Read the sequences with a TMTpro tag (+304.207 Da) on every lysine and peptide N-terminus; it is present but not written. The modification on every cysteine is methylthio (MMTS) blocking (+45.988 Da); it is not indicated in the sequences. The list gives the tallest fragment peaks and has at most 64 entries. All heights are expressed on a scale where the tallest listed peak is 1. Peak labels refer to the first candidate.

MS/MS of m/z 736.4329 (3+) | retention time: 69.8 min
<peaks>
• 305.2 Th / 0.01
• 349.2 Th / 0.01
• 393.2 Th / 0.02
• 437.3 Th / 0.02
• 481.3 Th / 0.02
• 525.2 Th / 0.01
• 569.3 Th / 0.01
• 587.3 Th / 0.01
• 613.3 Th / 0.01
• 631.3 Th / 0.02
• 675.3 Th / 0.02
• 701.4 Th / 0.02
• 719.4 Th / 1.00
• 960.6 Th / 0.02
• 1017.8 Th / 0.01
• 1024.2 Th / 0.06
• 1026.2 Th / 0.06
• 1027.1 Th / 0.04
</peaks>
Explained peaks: 675.3 (b4); 960.6 (b12++); 701.4 (b8-H2O++)
Top candidate: GLEAAQIKELEELR, probability 60%

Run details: Sample: Homo sapiens. Recorded for this sample: strain: neuroblastoma cell line expressing inducible ALK-BirA*; material: cells; extract: streptavidin pull-down of biotinylated proteins. Digestion of the proteins employed trypsin. Spectra were acquired by CID fragmentation; the instrument was Orbitrap Fusion Lumos. Fragment tolerance: 0.5 m/z.